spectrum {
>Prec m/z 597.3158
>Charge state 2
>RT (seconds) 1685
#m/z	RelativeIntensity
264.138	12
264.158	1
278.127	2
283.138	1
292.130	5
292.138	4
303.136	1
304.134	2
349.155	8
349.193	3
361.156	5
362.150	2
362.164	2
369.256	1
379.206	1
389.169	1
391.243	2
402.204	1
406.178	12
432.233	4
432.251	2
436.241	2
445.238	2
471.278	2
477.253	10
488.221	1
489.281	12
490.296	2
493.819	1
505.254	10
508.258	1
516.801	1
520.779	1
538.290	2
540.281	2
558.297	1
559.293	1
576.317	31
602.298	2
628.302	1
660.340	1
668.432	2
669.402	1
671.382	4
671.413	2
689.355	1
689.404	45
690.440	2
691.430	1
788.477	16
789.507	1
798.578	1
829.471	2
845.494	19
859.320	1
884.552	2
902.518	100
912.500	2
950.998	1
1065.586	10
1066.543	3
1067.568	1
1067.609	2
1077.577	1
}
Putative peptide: (+57.02)-AYGGVLSGSAVR
Match probability: 85%
Chemical formula: C51H84N16O17
Calculated monoisotopic mass: 1192.6200 Da
Mass error: -2.5 ppm
Order taken from the database: G8-R12
Matched peaks:
264.138 a2
292.130 b2
303.136 int. SGSA
349.155 b3
406.178 b4
471.278 y5-H2O
477.253 a5
489.281 y5
505.254 b5
558.297 y6-H2O
559.293 y6-NH3
576.317 y6
671.382 y7-H2O
689.404 y7
788.477 y8
845.494 y9
902.518 y10
1065.586 y11

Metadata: Material from Arabidopsis thaliana was analysed. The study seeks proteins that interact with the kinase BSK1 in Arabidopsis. Sample details: material: seedlings; time: 10 days; extract: anti-GFP immunoprecipitation. Protein cleavage by trypsin. Fragmentation was carried out by CID, with timsTOF Pro as the instrument.